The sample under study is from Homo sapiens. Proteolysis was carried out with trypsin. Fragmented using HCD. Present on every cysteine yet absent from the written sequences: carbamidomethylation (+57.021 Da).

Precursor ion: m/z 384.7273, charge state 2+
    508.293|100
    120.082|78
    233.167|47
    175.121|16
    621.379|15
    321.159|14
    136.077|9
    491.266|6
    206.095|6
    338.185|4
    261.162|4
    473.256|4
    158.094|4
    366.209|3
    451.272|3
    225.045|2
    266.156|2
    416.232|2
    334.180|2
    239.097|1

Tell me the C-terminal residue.
It is arginine (R).

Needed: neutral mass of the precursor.
767.440 Da [(m/z − 1.00728) × 2].

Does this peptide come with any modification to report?
No modification to report.

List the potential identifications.
FLGLYR (99%)

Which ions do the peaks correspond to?
Imm-F = 120.082 | Imm-Y = 136.077 | y1-NH3 = 158.094 | y1 = 175.121 | a2 = 233.167 | b2 = 261.162 | y2-NH3 = 321.159 | internal-GLY = 334.180 | y2 = 338.185 | y3 = 451.272 | y4-NH3 = 491.266 | y4 = 508.293 | y5 = 621.379

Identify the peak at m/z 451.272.
m/z 451.272 represents y3, namely the last 3 residues (LYR), charge 1+.